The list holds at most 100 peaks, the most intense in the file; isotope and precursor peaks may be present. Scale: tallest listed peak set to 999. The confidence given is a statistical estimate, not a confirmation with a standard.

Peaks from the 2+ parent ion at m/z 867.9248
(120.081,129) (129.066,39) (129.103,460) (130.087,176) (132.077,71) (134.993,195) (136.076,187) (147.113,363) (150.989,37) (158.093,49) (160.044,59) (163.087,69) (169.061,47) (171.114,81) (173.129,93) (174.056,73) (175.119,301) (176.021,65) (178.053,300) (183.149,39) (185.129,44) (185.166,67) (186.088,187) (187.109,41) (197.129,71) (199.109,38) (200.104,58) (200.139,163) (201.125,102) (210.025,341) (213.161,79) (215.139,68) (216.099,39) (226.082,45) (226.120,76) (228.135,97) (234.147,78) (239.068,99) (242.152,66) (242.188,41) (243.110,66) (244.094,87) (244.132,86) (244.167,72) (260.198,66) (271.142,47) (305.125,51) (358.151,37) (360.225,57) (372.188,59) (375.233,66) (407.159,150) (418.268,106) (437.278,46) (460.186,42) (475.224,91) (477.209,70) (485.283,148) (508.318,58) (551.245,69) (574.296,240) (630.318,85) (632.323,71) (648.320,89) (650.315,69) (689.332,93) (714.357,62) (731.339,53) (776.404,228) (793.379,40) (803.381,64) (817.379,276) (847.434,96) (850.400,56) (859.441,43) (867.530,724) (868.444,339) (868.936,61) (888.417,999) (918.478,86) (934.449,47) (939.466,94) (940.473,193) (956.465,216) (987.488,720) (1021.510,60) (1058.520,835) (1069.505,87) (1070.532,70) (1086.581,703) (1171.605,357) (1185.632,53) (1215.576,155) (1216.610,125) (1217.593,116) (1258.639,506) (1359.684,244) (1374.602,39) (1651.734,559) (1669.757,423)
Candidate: ANW[+3.9949]TSLAVAQDVNGER, probability 0.90
Chemical formula: C72H115N23O27 | Explained intensity: 35% | Species: Saccharomyces cerevisiae | Order not fixed by the main ion series: A1-N2, N13-E15
Matched peaks:
158.093: a2
169.061: b2-NH3
175.119: y1
186.088: b2
242.152: int. AVA
271.142: int. VNG
358.151: b3-H2O
460.186: b4-NH3
475.224: y4
477.209: b4
574.296: y5
689.332: y6
731.339: b7-NH3
817.379: y7
847.434: b8
888.417: y8
918.478: b9
987.488: y9
1058.520: y10
1171.605: y11
1258.639: y12
1359.684: y13

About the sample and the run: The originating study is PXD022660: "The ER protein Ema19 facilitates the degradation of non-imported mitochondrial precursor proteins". Species in the dataset: Chlamydomonas reinhardtii and Saccharomyces cerevisiae. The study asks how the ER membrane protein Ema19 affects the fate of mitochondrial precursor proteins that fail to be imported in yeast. The sample: material: cell lysate; medium: full medium with 2% glucose; extract: GFP-Trap co-immunoprecipitation, on-bead tryptic digest. Cleaved with trypsin. MS instrument: Q Exactive HF. Multiply charged fragments may be listed at their singly charged m/z, since the data were charge-deconvoluted.